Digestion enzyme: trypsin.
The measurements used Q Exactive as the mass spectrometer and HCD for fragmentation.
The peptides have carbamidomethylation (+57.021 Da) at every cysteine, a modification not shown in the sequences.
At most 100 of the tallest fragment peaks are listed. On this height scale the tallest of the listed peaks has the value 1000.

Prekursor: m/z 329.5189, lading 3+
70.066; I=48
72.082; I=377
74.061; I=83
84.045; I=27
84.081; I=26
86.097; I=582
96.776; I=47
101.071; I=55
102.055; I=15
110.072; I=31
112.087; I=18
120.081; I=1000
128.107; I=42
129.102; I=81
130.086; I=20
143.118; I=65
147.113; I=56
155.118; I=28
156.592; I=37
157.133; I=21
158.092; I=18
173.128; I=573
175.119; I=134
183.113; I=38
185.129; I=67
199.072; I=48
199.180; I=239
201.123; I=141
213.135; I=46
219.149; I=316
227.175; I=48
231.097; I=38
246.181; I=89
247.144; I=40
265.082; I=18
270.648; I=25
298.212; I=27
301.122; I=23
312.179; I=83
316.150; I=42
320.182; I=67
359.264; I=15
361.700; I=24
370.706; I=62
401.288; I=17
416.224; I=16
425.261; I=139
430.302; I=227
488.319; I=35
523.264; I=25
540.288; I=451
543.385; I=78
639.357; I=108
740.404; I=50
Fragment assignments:
  175.119 y1 +R
  312.179 y2 +H
  156.592 y2²⁺
  425.261 y3 +L
  213.135 y3²⁺
  540.288 y4 +D
  270.648 y4²⁺
  639.357 y5 +V
  320.182 y5²⁺
  740.404 y6 +T
  370.706 y6²⁺
  247.144 b2 +FV
  158.092 y1-NH3
  523.264 y4-NH3
  361.700 y6-H2O²⁺
  219.149 a2
  173.128 internal VT-CO
  183.113 internal VT-H2O
  201.123 internal VT
  316.150 internal TVD
  72.082 Imm-V
  74.061 Imm-T
  86.097 Imm-L/I
  110.072 Imm-H
  112.087 Imm-R-NH3
  120.081 Imm-F
Peptide call: FVTVDLHR (0.99)
Modified residues: none; Elemental formula: C45H71N13O12; Precursor error: +0.4 ppm; Matched intensity: 75%; Bonds covered: 6 of 7; Observed mass: 985.535 Da; Order not fixed by the main ion series: F1-V2